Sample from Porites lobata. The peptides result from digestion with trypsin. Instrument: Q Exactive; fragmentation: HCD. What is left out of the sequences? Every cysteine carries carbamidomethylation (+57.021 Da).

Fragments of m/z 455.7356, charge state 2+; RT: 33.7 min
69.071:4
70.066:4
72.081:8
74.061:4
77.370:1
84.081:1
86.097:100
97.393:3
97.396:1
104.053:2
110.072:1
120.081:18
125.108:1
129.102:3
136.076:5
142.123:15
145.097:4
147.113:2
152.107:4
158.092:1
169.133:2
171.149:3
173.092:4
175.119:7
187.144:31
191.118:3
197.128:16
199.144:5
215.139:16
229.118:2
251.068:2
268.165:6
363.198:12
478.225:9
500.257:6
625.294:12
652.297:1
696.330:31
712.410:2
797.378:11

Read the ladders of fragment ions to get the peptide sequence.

Charge 2+ and m/z 455.7356 put the neutral mass of the precursor at 909.457 Da.

The y series is read from the C-terminus and starts from water plus a proton (19.018):
y1 175.119: +156.101 = R
y3 363.198: +188.079 = a gap (could be G + M, or S + T, in either order)
y4 478.225: +115.027 = D
y5 625.294: +147.069 = F
y6 696.330: +71.036 = A
y7 797.378: +101.048 = T
Gap from the last y ion to MH+: 113.09 = L/I

Result: LTAFD[188.079]R, incomplete where a mass is shown. I and L are not distinguished.

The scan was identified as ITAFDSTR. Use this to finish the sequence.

188.079 = ST (calculated 188.080)
Its calculated mass is 909.456 Da, and the precursor gives 909.457.

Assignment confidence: near certain
Peaks accounted for: y1 = 175.12 | y3 = 363.20 | y4 = 478.23 | y5 = 625.29 | y6 = 696.33 | y7 = 797.38 | b2 = 215.14 | y1-NH3 = 158.09 | b2-H2O = 197.13 | b3-H2O = 268.17 | a2 = 187.14 | int TA-CO = 145.10 | int TA = 173.09 | imm. T = 74.06 | imm. L/I = 86.10 | imm. F = 120.08